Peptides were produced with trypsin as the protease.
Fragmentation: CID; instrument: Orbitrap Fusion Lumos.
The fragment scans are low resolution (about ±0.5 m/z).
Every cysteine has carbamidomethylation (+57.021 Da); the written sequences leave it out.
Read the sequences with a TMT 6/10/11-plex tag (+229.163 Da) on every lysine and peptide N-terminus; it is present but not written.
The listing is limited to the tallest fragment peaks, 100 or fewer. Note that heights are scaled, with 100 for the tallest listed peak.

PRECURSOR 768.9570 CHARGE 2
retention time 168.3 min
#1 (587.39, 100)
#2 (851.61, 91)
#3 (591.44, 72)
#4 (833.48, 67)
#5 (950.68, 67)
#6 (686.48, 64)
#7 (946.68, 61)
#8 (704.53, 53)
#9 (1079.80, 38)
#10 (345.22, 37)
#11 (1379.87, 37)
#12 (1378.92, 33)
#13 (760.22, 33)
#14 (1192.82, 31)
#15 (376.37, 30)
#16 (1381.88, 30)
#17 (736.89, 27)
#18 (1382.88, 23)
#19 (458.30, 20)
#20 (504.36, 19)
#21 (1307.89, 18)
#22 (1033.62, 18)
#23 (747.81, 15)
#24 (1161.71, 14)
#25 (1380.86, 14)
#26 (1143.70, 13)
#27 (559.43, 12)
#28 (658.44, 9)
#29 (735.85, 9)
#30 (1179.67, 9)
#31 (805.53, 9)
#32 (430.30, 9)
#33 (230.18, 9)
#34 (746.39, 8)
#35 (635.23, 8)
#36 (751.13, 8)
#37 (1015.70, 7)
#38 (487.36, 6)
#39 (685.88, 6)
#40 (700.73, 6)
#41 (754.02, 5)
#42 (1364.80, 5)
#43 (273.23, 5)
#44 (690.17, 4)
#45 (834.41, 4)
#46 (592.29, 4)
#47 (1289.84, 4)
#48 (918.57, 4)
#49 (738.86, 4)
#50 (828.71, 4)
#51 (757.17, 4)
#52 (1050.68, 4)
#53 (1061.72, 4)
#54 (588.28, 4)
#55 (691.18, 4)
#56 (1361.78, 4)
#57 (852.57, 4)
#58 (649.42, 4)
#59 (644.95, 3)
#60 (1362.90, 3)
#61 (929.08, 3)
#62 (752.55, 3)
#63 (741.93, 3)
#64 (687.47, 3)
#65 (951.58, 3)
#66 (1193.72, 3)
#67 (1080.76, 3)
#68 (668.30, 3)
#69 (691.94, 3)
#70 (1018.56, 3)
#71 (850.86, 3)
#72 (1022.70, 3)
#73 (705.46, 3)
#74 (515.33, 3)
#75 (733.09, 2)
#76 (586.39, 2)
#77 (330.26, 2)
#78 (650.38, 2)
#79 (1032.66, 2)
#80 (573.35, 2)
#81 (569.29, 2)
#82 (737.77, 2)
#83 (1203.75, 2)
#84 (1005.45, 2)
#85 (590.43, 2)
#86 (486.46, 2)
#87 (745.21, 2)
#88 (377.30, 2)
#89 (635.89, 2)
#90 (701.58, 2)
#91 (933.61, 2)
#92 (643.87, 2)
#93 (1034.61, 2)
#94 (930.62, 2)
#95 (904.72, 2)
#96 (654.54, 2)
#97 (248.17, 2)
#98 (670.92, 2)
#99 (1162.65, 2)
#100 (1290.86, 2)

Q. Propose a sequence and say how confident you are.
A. DLEVFLSQK (prob. 99%)

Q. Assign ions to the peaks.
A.
b3+ 587.39
y5+ 851.61
y3+ 591.44
b5+ 833.48
y6+ 950.68
b4+ 686.48
b6+ 946.68
y4+ 704.53
y7+ 1079.80
b1+ 345.22
precursor-H2O++ 760.22
y8+ 1192.82
y1+ 376.37
b2+ 458.30
y2+ 504.36
b7+ 1033.62
b8+ 1161.71
b8-H2O+ 1143.70
a3+ 559.43
a4+ 658.44
a5+ 805.53
a2+ 430.30
b7-H2O+ 1015.70
y2-NH3+ 487.36
b5+ isotope 834.41
y3+ isotope 592.29
y7-H2O+ 1061.72
b3+ isotope 588.28
y5+ isotope 852.57
y6+ isotope 951.58
y8+ isotope 1193.72
y7+ isotope 1080.76
y4+ isotope 705.46
y3-H2O+ 573.35
b3-H2O+ 569.29
y2-H2O+ 486.46
y1+ isotope 377.30
y6-NH3+ 933.61
b7+ isotope 1034.61
b8+ isotope 1162.65

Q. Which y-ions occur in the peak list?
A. y1, y2, y3, y4, y5, y6, y7 and y8.